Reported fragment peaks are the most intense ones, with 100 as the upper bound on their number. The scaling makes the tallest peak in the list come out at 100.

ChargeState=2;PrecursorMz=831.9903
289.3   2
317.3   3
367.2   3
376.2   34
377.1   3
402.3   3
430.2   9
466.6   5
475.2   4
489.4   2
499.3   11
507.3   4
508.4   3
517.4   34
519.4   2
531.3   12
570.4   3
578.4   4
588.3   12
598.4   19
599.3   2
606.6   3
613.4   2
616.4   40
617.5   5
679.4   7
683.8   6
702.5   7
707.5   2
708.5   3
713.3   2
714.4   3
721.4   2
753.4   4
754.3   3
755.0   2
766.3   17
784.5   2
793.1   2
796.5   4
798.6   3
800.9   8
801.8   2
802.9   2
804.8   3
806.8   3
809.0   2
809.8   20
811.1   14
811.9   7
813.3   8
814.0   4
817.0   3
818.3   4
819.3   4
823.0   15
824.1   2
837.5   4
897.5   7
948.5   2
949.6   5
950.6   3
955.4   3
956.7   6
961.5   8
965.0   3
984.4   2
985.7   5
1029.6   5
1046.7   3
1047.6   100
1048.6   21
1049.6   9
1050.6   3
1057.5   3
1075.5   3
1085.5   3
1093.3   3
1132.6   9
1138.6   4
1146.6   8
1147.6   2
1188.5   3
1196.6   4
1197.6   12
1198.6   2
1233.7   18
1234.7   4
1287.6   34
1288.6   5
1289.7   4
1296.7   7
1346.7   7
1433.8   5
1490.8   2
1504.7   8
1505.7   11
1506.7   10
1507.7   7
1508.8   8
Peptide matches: {"[TMT6plex]-SISVPIASTSDK[TMT6plex]": 0.99}
PTMs: a TMT 6/10/11-plex tag on the N-terminus and a TMT 6/10/11-plex tag on K12
Chemical formula: C67[13C]8H129N15[15N]2O24
Calculated monoisotopic mass: 1661.9605 Da
Mass error: +3.3 ppm
Bond coverage: 10 of 11
Protein match: Perilipin-1 (Plin1, Q8CGN5)
Location: 130-141
Measured neutral mass: 1661.966 Da
Termini: one end was not made by the enzyme
Order not fixed by the main ion series: S10-D11
Peak assignments: 289.3: a1, 317.3: b1, 376.2: y1, 377.1: y1 iso1, 402.3: a2, 430.2: b2, 499.3: b3-H2O, 517.4: b3, 578.4: y3, 588.3: a4, 598.4: b4-H2O, 599.3: b4-H2O iso1, 616.4: b4, 679.4: y4, 713.3: b5, 766.3: y5, 823.0: p-H2O++, 837.5: y6, 897.5: b7, 1029.6: y8-H2O, 1047.6: y8, 1048.6: y8 iso1, 1085.5: b9, 1146.6: y9, 1147.6: y9 iso1, 1233.7: y10, 1234.7: y10 iso1, 1287.6: b11, 1288.6: b11 iso1, 1346.7: y11

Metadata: Sample organism: Mus musculus. Cleavage enzyme: trypsin. The peptide ions were fragmented by CID; the mass spectrometer was LTQ Orbitrap Velos. Expect fragment mass errors of up to 0.5 m/z.